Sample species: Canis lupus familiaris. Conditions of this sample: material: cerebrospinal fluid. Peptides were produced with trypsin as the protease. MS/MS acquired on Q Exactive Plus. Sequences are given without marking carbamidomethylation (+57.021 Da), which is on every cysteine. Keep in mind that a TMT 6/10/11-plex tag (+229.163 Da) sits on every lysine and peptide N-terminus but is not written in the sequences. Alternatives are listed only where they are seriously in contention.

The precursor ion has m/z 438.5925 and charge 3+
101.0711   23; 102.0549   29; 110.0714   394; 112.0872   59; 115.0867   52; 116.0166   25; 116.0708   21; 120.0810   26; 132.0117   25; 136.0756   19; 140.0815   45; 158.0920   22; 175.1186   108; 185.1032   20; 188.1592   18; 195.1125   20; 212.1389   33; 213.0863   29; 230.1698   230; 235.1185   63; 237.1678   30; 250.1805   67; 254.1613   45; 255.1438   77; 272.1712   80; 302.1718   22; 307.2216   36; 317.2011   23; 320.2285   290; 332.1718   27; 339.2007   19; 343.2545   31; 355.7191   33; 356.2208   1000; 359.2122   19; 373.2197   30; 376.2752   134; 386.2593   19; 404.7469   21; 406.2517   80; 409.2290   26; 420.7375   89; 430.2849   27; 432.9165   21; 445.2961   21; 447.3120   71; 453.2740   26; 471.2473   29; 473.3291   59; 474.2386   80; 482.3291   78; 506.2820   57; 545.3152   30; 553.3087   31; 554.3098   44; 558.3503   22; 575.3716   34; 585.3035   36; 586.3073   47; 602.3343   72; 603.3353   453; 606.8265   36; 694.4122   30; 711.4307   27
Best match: IRPDPPHPR - 99%
Modifications: only the fixed ones
Monoisotopic mass: 1312.7567 Da
Error: -0.8 ppm
Bond coverage: 7 of 8
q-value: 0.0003
Order taken from the database: P3-D4
Ion assignments: {"356.2208": "b4(2+)", "603.3353": "y5", "110.0714": "imm H", "230.1698": "tag ion", "175.1186": "y1", "272.1712": "y2", "482.3291": "b2-17", "255.1438": "y2-17", "250.1805": "b2(2+)", "235.1185": "int. PH", "112.0872": "imm R-17", "506.2820": "y4", "586.3073": "y5-17", "254.1613": "y2-18", "343.2545": "b1", "694.4122": "b4-17", "213.0863": "int. PD", "711.4307": "b4", "332.1718": "int. PPH", "409.2290": "y3", "453.2740": "b6(2+)", "302.1718": "y5(2+)", "158.0920": "y1-17", "432.9165": "prec-17(3+)", "404.7469": "b5(2+)", "195.1125": "int. PP"}